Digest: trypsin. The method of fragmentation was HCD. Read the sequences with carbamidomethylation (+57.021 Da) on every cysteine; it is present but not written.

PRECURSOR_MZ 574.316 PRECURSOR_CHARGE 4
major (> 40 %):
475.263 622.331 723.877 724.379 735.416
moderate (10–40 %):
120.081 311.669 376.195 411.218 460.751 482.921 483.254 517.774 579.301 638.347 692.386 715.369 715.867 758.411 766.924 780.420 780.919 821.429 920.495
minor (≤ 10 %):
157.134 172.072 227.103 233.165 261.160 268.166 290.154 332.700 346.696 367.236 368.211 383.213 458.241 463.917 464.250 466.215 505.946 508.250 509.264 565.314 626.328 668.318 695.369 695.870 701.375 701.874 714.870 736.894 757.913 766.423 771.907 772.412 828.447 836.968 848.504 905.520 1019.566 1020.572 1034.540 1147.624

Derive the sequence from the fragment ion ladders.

Charge 4+ and m/z 574.316 put the neutral mass of the precursor at 2293.235 Da.

y series, C-terminal end first, starting from the mass of water plus a proton (19.018):
y? 376.195: +357.177 = a gap that this step does not resolve
y? 475.263: +99.068 = V
y? 622.331: +147.068 = F
y? 735.416: +113.085 = L/I
y? 848.504: +113.088 = L/I
y? 905.520: +57.016 = G
y? 1019.566: +114.046 = N
Between the last y ion and the whole peptide (MH+): 1274.68 = a gap that this step does not resolve

b ladder, read from the N-terminal end, beginning with a proton (1.007):
b? 466.215: +465.208 = a gap that this step does not resolve
b? 579.301: +113.086 = L/I
b? 692.386: +113.085 = L/I
b? 821.429: +129.043 = E
b? 920.495: +99.066 = V
b? 1034.540: +114.045 = N
b? 1147.624: +113.084 = L/I

Joining the ladders at b 1147.624 and y 1019.566: 128.06 = Q

The steps fix <gap 465.208>LLEVNLQNGLLFV<gap 357.177>, where a mass stands for residues that they leave open. Read L as L or I.

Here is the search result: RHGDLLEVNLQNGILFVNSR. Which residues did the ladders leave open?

Gap 465.208 -> RHGD (465.208)
Gap 357.177 -> NSR (357.176)
The whole peptide comes to 2293.229 Da, against 2293.235 measured.

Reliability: secure, 99%
Peak assignments: 120.081 is imm(F), 172.072 is internal-NG, 233.165 is internal-LF-CO, 261.160 is internal-LF, 290.154 is b5^2, 311.669 is y5^2, 346.696 is b6^2, 368.211 is y6^2, 376.195 is y3, 383.213 is b10^3, 411.218 is b7^2, 458.241 is y4-NH3, 460.751 is b8^2, 463.917 is b12^3, 464.250 is b12^3 M+1, 466.215 is b4, 475.263 is y4, 482.921 is b13^3, 483.254 is b13^3 M+1, 509.264 is b9-NH3^2, 517.774 is b9^2, 565.314 is b10-H2O^2, 579.301 is b5, 622.331 is y5, 638.347 is b11^2, 692.386 is b6, 695.369 is b12^2, 695.870 is b12^2 M+1, 714.870 is b13-H2O^2, 715.369 is b13-NH3^2, 715.867 is b13-NH3^2 M+1, 723.877 is b13^2, 724.379 is b13^2 M+1, 735.416 is y6, 771.907 is b14-NH3^2, 780.420 is b14^2, 780.919 is b14^2 M+1, 821.429 is b7, 828.447 is b15-NH3^2, 836.968 is b15^2, 848.504 is y7, 905.520 is y8, 920.495 is b8, 1019.566 is y9, 1020.572 is y9 M+1, 1034.540 is b9, 1147.624 is b10